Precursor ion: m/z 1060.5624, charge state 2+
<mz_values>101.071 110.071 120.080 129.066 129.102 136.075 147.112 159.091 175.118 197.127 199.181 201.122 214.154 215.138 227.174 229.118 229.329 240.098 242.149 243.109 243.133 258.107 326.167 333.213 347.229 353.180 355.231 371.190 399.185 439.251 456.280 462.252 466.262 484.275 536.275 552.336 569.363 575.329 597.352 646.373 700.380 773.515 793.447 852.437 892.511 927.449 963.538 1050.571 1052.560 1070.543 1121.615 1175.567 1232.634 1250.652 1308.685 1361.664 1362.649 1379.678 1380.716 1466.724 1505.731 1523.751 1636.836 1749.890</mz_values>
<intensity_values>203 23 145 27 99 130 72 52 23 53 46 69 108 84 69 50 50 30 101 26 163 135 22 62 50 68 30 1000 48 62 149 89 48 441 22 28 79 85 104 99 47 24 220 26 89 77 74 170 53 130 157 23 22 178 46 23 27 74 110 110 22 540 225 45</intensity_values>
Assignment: LEQIIGSEEASAVFALESVK
Est. probability: 0.99
Mods: none
Monoisotopic mass: 2119.1049 Da
Precursor mass error: +2.5 ppm
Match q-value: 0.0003
From protein: Protease, insulinase family/protease, insulinase family (VC_0554, Q9KUG7)
Position in protein: 391-410
Order not shown by the fragments: L1-E2, S18-V19
Ions assigned: [(147.112, "y1"), (333.213, "y3"), (462.252, "y4"), (575.329, "y5"), (646.373, "y6"), (793.447, "y7"), (892.511, "y8"), (963.538, "y9"), (1050.571, "y10"), (1121.615, "y11"), (1250.652, "y12"), (1379.678, "y13"), (1466.724, "y14"), (1523.751, "y15"), (1636.836, "y16"), (1749.890, "y17"), (243.133, "b2"), (371.190, "b3"), (484.275, "b4"), (597.352, "b5"), (1070.543, "b10"), (129.102, "y1-18"), (1232.634, "y12-18"), (1361.664, "y13-18"), (1362.649, "y13-17"), (1505.731, "y15-18"), (353.180, "b3-18"), (466.262, "b4-18"), (852.437, "b8-18"), (215.138, "a2"), (456.280, "a4"), (569.363, "a5"), (199.181, "int(II-28)"), (214.154, "int(QI-28)"), (227.174, "int(II)"), (240.098, "int(EQ-18)"), (242.149, "int(QI)"), (258.107, "int(EQ)"), (355.231, "int(QII)"), (101.071, "imm(Q)"), (120.080, "imm(F)")]

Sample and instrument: Sample from Vibrio cholerae O1 biovar El Tor str. N16961. The sample: material: cell lysate immunoprecipitate; genotype: wild type with empty vector control; treatment: anti-FLAG pull-down; medium: LB; time: mid-log phase. Enzymatic digestion was performed using trypsin. For these measurements the instrument was Q Exactive Plus and fragmentation was done by HCD.